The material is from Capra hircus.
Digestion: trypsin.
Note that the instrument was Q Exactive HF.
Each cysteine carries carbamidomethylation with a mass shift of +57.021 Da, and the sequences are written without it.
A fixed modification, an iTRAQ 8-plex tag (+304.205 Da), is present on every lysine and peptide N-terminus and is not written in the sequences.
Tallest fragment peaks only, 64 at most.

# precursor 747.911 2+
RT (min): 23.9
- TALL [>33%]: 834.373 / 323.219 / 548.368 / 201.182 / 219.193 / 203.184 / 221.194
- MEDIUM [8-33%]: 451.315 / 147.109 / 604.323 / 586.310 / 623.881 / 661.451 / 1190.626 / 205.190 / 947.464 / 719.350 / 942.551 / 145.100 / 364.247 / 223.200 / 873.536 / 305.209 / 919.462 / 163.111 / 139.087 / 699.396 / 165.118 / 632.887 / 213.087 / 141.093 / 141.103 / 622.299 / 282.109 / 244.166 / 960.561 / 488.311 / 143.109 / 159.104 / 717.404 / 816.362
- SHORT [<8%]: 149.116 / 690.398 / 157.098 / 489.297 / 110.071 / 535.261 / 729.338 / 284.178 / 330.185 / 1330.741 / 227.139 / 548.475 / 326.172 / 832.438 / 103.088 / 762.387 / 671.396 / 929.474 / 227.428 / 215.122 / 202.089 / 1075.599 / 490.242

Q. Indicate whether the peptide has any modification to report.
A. No modifications to list.

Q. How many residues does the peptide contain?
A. The peptide is 8 residues long.

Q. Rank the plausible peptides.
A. DDSPDLPK [0.99]

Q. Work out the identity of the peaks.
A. y1 451.32; y2 548.37; y3 661.45; y5 873.54; y6 960.56; y7 1075.60; b2 535.26; b3 622.30; b4 719.35; b5 834.37; b6 947.46; y6-H2O 942.55; b5-H2O 816.36; a6 919.46; internal-PDL 326.17; intact tag 305.21